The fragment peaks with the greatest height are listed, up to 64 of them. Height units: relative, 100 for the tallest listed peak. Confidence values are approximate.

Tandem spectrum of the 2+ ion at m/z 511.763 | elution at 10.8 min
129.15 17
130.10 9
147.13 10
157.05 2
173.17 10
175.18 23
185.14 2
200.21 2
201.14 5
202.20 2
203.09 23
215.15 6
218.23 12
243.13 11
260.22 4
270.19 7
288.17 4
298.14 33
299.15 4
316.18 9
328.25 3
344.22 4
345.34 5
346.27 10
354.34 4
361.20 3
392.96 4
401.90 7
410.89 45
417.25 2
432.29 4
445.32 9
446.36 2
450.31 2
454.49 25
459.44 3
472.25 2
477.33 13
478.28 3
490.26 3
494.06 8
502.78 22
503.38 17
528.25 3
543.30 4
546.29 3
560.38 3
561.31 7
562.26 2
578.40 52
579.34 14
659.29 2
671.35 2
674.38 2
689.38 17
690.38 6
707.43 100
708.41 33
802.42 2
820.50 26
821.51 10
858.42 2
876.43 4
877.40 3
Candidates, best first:
1. DSIETMKAK (very high, 99%)
Modifications: none; Molecular formula: C42H75N11O16S; Observed mass: 1021.511 Da
Identified fragments:
129.15 17 y(1)-H2O
130.10 9 unknown
147.13 10 y(1)
157.05 2 unknown
173.17 10 unknown
175.18 23 a(2)
185.14 2 b(2)-H2O
200.21 2 y(2)-H2O
201.14 5 y(2)-NH3
202.20 2 unknown
203.09 23 b(2)
215.15 6 unknown
218.23 12 y(2)
243.13 11 unknown
260.22 4 unknown
270.19 7 unknown
288.17 4 a(3)
298.14 33 b(3)-H2O
299.15 4 unknown
316.18 9 b(3)
328.25 3 y(3)-H2O
344.22 4 unknown
345.34 5 unknown
346.27 10 y(3)
354.34 4 y(6)^2
361.20 3 unknown
392.96 4 unknown
401.90 7 unknown
410.89 45 y(7)^2
417.25 2 a(4)
432.29 4 unknown
445.32 9 b(4)
446.36 2 b(4) isotope
450.31 2 unknown
454.49 25 y(8)^2
459.44 3 unknown
472.25 2 unknown
477.33 13 y(4)
478.28 3 y(4) isotope
490.26 3 unknown
494.06 8 unknown
502.78 22 prec-H2O^2
503.38 17 unknown
528.25 3 b(5)-H2O
543.30 4 unknown
546.29 3 b(5)
560.38 3 y(5)-H2O
561.31 7 y(5)-NH3
562.26 2 y(5)-NH3 isotope
578.40 52 y(5)
579.34 14 y(5) isotope
659.29 2 b(6)-H2O
671.35 2 unknown
674.38 2 unknown
689.38 17 y(6)-H2O
690.38 6 unknown
707.43 100 y(6)
708.41 33 y(6) isotope
802.42 2 y(7)-H2O
820.50 26 y(7)
821.51 10 y(7) isotope
858.42 2 b(8)-H2O
876.43 4 b(8)
877.40 3 b(8) isotope

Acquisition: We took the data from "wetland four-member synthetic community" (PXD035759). Conditions of this sample: organism: Ruminiclostridium cellulolyticum + Desulfovibrio vulgaris + Methanospirillum hungatei + Methanosaeta concilii; strain: H10 + Hildenborough + JF-1 + GP6; material: cells (quad-culture cell pellet); medium: modified VM medium with 10 g/L cellulose. Proteins were proteolysed with trypsin. Instrument and fragmentation method: LTQ Orbitrap Elite, HCD. MS2 resolution: low (0.5 m/z tolerance).